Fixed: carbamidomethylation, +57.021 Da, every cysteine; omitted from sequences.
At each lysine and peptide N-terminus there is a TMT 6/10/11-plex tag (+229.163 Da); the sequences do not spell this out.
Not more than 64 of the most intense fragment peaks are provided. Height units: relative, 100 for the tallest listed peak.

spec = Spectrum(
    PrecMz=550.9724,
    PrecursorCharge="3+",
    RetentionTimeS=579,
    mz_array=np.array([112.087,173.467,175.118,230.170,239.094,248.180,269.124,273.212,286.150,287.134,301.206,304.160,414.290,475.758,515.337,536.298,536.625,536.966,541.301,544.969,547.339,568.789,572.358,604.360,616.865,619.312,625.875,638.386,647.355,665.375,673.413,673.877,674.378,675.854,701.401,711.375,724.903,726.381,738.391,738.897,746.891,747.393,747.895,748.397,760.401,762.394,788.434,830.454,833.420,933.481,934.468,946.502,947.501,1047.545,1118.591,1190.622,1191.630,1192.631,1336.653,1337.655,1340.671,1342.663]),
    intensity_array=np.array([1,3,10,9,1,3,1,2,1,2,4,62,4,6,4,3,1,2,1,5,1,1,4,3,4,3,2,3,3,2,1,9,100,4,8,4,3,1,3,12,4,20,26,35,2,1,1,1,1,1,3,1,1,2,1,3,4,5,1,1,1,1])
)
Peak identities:
mz,ion
175.118,y(1)
304.160,y(2)
475.758,y(6)++
568.789,y(8)++
619.312,y(9)++
675.854,y(10)++
301.206,b(1)
414.290,b(2)
515.337,b(3)
572.358,b(4)
701.401,b(5)
788.434,b(6)
616.865,b(8)++
674.378,b(9)++
738.897,b(10)++
286.150,y(2)-H2O
287.134,y(2)-NH3
933.481,y(6)-NH3
665.375,b(9)-H2O++
273.212,a(1)
544.969,p-H2O+++
647.355,int SSKD
112.087,imm R-NH3
230.170,intact tag
First choice: ALTGESSKDER
Confidence: 0.99
Close rivals: none in contention
Mass error: -2.2 ppm; Bond coverage: 9 of 10; Protein's organism: Chaetomium thermophilum

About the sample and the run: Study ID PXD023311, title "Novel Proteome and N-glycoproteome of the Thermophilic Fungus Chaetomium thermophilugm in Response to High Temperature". Source species: Thermochaetoides thermophila. Sample conditions: strain: CGMCC 3.17990; material: mycelium; medium: CCM medium; time: 3 days growth; temperature: 30, 50 and 55 °C mixed in one TMT set; fraction: 9. Cleavage enzyme: trypsin. The instrument in this experiment was Q Exactive Plus; ions were fragmented by HCD.